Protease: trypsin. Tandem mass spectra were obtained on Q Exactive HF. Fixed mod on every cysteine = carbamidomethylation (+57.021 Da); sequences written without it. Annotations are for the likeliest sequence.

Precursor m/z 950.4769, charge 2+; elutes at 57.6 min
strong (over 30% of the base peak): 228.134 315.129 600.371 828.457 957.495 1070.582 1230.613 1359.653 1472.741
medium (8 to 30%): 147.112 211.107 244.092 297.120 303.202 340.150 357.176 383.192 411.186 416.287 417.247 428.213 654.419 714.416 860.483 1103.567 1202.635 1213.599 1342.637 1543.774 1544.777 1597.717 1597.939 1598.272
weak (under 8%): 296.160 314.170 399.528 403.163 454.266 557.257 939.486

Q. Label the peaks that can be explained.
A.
ion	m/z
y1	147.112
b2-NH3	211.107
b2	228.134
NE internal	244.092
EAL-H2O internal	296.160
NEA-H2O internal	297.120
y3	303.202
EAL internal	314.170
NEA internal	315.129
b3-NH3	340.150
b3	357.176
LEC internal	403.163
b4-NH3	411.186
y4	416.287
b4	428.213
PSLGV internal	454.266
y6	600.371
y7	714.416
y8	828.457
y9-H2O	939.486
y9	957.495
y10	1070.582
y11	1230.613
y12-NH3	1342.637
y12	1359.653
y13	1472.741
y14	1543.774
y14 13C	1544.777

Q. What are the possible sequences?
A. LNEALECLENNPSLGVK (confident, 99%)

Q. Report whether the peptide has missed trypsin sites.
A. Missed sites: 0.